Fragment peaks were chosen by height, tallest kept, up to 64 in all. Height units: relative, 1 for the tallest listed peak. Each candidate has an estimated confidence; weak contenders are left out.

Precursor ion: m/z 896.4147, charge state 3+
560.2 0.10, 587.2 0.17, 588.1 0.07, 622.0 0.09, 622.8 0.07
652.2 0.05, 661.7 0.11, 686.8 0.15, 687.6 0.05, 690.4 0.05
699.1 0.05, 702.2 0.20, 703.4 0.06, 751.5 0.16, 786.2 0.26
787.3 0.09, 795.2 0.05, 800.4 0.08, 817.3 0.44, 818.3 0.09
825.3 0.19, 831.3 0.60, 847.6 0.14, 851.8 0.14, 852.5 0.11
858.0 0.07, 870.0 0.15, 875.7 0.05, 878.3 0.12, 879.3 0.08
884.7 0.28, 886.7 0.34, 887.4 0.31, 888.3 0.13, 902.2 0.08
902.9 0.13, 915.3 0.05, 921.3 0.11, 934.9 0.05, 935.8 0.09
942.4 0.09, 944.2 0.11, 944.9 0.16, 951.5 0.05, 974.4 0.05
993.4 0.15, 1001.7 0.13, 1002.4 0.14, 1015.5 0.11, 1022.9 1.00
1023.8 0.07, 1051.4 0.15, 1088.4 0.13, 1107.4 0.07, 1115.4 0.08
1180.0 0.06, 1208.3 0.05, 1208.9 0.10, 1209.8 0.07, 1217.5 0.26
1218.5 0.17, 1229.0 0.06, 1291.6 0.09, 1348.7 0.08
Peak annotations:
mz,ion
560.2,y6
786.2,y8
1088.4,y11
1217.5,y12
935.8,y15 2+
993.4,y16 2+
587.2,b3
702.2,b4
817.3,b5
800.4,b9 2+
887.4,b11 2+
622.8,b7-H3PO4 2+
686.8,b8-H3PO4 2+
751.5,b9-H3PO4 2+
902.9,b12-H3PO4 2+
942.4,b12-H2O 2+
1015.5,b14-H3PO4 2+
1208.3,b19-H3PO4 2+
1051.4,y17 2+ or b15-H3PO4 2+
588.1,b3 iso1
703.4,b4 iso1
787.3,y8 iso1
818.3,b5 iso1
1218.5,y12 iso1
Proposed peptide: (tmt)-LEDDDK(tmt)S(ph)EESSQPEAGAVSR
Estimated confidence: 99%
Molecular formula: C101[13C]8H178N27[15N]2O47P
Calculated monoisotopic mass: 2686.2377 Da
Explained intensity: 39%
Bonds covered: 8 of 19
Taxon: Homo sapiens
Measured neutral mass: 2686.222 Da
Order not fixed by the main ion series: L1-D3, K6-E8, P13-E14, A15-R20

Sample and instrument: The sample analysed here came from Homo sapiens. Sample conditions: strain: HEK293T; material: cells; extract: phosphopeptide enrichment (Fe-NTA); fraction: 2. The peptides result from digestion with trypsin. Run on Orbitrap Fusion Lumos, fragmented with CID. Fragments were measured at unit resolution, so match them within 0.5 m/z.